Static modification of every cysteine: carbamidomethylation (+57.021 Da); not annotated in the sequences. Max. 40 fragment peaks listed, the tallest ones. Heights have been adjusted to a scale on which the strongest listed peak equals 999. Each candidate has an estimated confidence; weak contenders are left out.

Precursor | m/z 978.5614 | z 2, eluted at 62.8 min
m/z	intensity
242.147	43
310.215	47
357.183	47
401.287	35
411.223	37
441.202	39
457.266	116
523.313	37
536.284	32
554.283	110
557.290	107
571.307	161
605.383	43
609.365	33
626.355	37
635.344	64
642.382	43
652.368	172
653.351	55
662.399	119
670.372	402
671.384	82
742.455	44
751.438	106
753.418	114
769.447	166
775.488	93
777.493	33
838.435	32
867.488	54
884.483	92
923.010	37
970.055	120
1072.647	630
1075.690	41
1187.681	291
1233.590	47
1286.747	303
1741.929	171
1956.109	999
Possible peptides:
1. ITIENVVDPSIIGGFILR (almost certain)
PTMs: none | Share of listed intensity explained: 79% | Bonds covered: 9 of 17 | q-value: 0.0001 | Precursor neutral mass: 1955.108 Da | Stretches of unproven order: I1-E4, P9-I11, G14-F15, I16-R18
Explained peaks:
242.147	43	unassigned
310.215	47	b3-H2O
357.183	47	unassigned
401.287	35	y3
411.223	37	VVDP internal
441.202	39	unassigned
457.266	116	b4
523.313	37	unassigned
536.284	32	unassigned
554.283	110	b5-NH3
557.290	107	unassigned
571.307	161	b5
605.383	43	y5
609.365	33	unassigned
626.355	37	unassigned
635.344	64	unassigned
642.382	43	a6
652.368	172	b6-H2O
653.351	55	b6-NH3
662.399	119	y6
670.372	402	b6
671.384	82	unassigned
742.455	44	unassigned
751.438	106	b7-H2O
753.418	114	unassigned
769.447	166	b7
775.488	93	y7
777.493	33	unassigned
838.435	32	unassigned
867.488	54	unassigned
884.483	92	b8
923.010	37	unassigned
970.055	120	precursor-NH3²⁺
1072.647	630	y10
1075.690	41	unassigned
1187.681	291	y11
1233.590	47	unassigned
1286.747	303	y12
1741.929	171	unassigned
1956.109	999	precursor

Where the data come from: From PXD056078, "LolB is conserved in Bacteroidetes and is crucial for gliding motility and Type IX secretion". The sample was taken from Flavobacterium johnsoniae. Digestion protease: trypsin. The peptides were measured on timsTOF Pro.